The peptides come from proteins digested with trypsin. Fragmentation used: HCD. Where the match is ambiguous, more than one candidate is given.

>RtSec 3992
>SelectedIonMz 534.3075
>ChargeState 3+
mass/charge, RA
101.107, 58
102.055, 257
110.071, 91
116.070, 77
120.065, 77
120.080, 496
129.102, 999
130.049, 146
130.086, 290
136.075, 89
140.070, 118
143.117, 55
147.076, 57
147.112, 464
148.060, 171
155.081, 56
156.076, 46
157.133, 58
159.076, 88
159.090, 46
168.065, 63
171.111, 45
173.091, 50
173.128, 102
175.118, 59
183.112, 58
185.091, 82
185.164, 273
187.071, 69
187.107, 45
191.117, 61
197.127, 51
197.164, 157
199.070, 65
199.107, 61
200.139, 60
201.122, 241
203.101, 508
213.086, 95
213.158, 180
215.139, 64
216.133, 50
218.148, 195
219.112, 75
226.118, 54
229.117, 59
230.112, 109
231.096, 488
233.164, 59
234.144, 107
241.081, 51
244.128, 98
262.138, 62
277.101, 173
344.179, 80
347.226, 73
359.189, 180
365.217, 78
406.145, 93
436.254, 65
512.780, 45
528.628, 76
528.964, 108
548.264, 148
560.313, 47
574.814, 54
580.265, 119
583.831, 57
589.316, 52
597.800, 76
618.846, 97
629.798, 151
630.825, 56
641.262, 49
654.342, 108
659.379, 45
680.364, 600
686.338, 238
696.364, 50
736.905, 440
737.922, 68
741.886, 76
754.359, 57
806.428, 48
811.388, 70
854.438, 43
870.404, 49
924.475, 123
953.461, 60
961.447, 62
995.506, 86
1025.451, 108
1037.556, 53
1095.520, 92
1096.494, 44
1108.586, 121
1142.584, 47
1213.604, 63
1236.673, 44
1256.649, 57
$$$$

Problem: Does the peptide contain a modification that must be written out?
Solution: No reportable modification.

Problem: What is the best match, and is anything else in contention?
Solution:
1. KIVDRPDEVLAFAK (99%)

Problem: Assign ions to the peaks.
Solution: 147.112 -> y1; 218.148 -> y2; 365.217 -> y3; 183.112 -> y3 2+; 436.254 -> y4; 630.825 -> y11 2+; 680.364 -> y12 2+; 736.905 -> y13 2+; 1236.673 -> b11; 618.846 -> b11 2+; 129.102 -> y1-H2O; 130.086 -> y1-NH3; 200.139 -> y2-H2O; 201.122 -> y2-NH3; 574.814 -> b10-NH3 2+; 101.107 -> a1; 528.628 -> precursor-NH3 3+; 102.055 -> Imm-E; 120.080 -> Imm-F; 528.964 -> precursor-NH3 3+ iso1

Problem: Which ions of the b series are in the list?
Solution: b11.

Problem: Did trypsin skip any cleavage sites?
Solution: 1: after K1.

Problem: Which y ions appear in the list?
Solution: y1, y2, y3, y4, y11, y12 and y13.

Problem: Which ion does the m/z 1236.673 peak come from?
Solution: That's b11 at m/z 1236.673, in other words the first 11 residues (KIVDRPDEVLA), charge 1+.